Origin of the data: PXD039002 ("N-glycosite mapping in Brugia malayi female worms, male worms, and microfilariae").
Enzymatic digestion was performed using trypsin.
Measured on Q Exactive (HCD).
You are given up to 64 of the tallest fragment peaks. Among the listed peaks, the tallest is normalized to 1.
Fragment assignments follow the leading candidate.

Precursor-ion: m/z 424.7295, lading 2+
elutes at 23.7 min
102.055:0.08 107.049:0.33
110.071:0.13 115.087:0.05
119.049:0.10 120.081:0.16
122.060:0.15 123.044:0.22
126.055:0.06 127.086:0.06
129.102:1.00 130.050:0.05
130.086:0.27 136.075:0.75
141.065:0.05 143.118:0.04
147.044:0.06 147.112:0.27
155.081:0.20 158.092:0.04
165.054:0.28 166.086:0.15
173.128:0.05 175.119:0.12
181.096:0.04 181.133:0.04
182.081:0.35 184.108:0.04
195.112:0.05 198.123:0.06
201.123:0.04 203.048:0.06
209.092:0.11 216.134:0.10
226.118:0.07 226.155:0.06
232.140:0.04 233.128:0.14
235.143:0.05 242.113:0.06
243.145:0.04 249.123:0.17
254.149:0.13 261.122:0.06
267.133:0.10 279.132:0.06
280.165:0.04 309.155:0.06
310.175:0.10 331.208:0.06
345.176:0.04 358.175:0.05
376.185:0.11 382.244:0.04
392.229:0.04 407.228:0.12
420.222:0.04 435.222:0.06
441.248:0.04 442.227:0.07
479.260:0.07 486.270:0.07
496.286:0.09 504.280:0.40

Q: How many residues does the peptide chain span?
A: The peptide is 7 residues long.

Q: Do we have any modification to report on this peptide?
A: Yes, report acetylation on the N-terminus.

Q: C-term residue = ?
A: Lysine (K).

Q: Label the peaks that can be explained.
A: 147.112 y1; 310.175 y2; 407.228 y3; 504.280 y4; 130.050 b1; 345.176 b3; 442.227 b4; 129.102 y1-H2O; 130.086 y1-NH3; 486.270 y4-H2O; 102.055 a1; 358.175 int PPY; 136.075 Y immonium

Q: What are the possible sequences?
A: (ac)-SSKPPYK [99%]

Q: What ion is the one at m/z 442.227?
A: m/z 442.227 is due to b4, that is, the first 4 residues (SSKP), charge 1+.

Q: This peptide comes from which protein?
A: Adenosylhomocysteinase (Bm13840, A0A1I9G5Y4), residues 3 to 9 (not unique: other genes encoding it, 1).